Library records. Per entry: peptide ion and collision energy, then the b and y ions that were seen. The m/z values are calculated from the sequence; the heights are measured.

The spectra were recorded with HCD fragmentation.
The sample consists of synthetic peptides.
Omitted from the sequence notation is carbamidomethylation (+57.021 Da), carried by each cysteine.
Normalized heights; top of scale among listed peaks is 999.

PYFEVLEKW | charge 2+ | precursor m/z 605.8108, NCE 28
x 205.097 int 330 label y1
x 261.123 int 919 label b2
x 333.192 int 470 label y2
x 408.192 int 270 label b3
x 462.235 int 220 label y3
x 475.753 int 10 label y7(2+)
x 503.766 int 10 label b8(2+)
x 537.234 int 460 label b4
x 557.284 int 30 label y8(2+)
x 575.319 int 270 label y4
x 636.303 int 440 label b5
x 674.387 int 250 label y5
x 749.387 int 280 label b6
x 803.430 int 290 label y6
x 878.429 int 290 label b7
x 950.498 int 999 label y7
x 1006.524 int 130 label b8
x 1113.562 int 380 label y8

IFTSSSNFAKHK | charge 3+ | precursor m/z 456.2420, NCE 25
x 147.113 int 80 label y1
x 261.160 int 140 label b2
x 284.172 int 50 label y2
x 362.207 int 30 label b3
x 372.711 int 20 label y6(2+)
x 412.267 int 20 label y3
x 416.227 int 100 label y7(2+)
x 449.239 int 30 label b4
x 459.743 int 260 label y8(2+)
x 483.304 int 30 label y4
x 503.259 int 999 label y9(2+)
x 536.271 int 40 label b5
x 553.783 int 999 label y10(2+)
x 627.317 int 480 label y11(2+)
x 630.372 int 20 label y5
x 744.415 int 60 label y6
x 831.447 int 70 label y7
x 918.479 int 30 label y8
x 1005.511 int 20 label y9

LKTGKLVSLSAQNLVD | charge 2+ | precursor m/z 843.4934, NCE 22
x 233.113 int 20 label y2
x 242.186 int 70 label b2
x 343.234 int 10 label b3
x 460.240 int 30 label y4
x 528.350 int 30 label b5
x 588.299 int 30 label y5
x 613.877 int 30 label b12(2+)
x 641.434 int 40 label b6
x 659.336 int 20 label y6
x 670.898 int 200 label b13(2+)
x 727.440 int 719 label b14(2+)
x 740.503 int 170 label b7
x 746.368 int 60 label y7
x 776.975 int 999 label b15(2+)
x 827.535 int 20 label b8
x 859.452 int 20 label y8
x 940.619 int 130 label b9
x 946.484 int 80 label y9
x 1027.651 int 30 label b10
x 1045.552 int 20 label y10
x 1098.688 int 20 label b11
x 1226.747 int 40 label b12
x 1340.790 int 10 label b13
x 1444.801 int 30 label y14
x 1453.874 int 10 label b14